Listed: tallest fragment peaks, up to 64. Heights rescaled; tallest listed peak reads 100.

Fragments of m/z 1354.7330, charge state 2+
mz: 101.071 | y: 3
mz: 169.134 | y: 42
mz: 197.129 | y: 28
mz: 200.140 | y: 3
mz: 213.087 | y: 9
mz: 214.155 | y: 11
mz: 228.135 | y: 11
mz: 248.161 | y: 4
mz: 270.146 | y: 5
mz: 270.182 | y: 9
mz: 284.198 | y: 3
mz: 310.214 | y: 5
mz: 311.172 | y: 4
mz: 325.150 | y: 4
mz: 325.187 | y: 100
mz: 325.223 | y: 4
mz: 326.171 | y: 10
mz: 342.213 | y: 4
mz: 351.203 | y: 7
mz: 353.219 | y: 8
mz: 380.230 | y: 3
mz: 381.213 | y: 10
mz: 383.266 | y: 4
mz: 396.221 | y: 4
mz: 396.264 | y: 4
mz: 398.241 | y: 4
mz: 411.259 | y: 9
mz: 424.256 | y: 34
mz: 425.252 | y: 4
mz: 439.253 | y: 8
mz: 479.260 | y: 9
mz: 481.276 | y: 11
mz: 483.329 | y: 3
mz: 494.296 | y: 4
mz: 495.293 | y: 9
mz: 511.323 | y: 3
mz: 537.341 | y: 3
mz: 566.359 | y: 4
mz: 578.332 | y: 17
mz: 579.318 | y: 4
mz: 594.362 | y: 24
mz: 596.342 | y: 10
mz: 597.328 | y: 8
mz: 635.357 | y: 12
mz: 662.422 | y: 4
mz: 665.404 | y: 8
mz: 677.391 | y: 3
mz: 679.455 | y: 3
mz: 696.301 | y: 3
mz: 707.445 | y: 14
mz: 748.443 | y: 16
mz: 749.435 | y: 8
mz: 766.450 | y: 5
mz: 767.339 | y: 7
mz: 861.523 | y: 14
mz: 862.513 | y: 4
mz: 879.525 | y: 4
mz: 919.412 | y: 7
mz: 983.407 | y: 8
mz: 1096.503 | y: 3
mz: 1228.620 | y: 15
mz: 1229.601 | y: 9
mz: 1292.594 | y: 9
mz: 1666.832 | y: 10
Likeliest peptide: TAPVQVGLLVPDLIPVISEAM[+15.9949]WDTK - 90%
Mods: oxidation on M21; Elemental formula: C124H202N28O37S; Precursor error: +0.3 ppm; Share of listed intensity explained: 61%; Protein: Elongation factor 3 (NCU07922, Q7S9Z6); Protein positions: 165-189; Order not shown by the fragments: T1-P3, V4-V6, G7-L8, V10-I14, P15-V16, S18-E19, M21-D23, T24-K25
Peak annotations: {"248.16": "y2 +TK", "696.30": "y5 +M[+15.9949]WD", "767.34": "y6 +A", "983.41": "y8 +SE", "1096.50": "y9 +I", "1292.59": "y11 +PV", "270.15": "b3 +TAP", "596.34": "b6 +VQV", "766.45": "b8 +GL", "879.53": "b9 +L", "919.41": "y8-CH4SO", "1228.62": "y11-CH4SO", "351.20": "b4-H2O", "479.26": "b5-H2O", "578.33": "b6-H2O", "579.32": "b6-NH3", "635.36": "b7-H2O", "748.44": "b8-H2O", "861.52": "b9-H2O", "862.51": "b9-NH3", "270.18": "int VGL", "284.20": "int GLL", "310.21": "int LVP", "325.19": "int PVQ", "326.17": "int PDL", "383.27": "int VGLL", "398.24": "int QVGL", "424.26": "int PVQV", "439.25": "int PDLI", "481.28": "int PVQVG", "594.36": "int PVQVGL", "597.33": "int PVISEA", "101.07": "imm Q"}

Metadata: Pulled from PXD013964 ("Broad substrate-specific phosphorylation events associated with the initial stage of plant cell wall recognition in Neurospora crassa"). Sample species: Neurospora crassa. Recorded for this sample: strain: FGSC 2489; genotype: wild type; medium: Vogel's salts, pre-grown on 2% sucrose; treatment: D-galacturonic acid + L-rhamnose; dose: 1 mM each; time: 2 minute. Digestion of the proteins employed trypsin. The instrument was Q Exactive.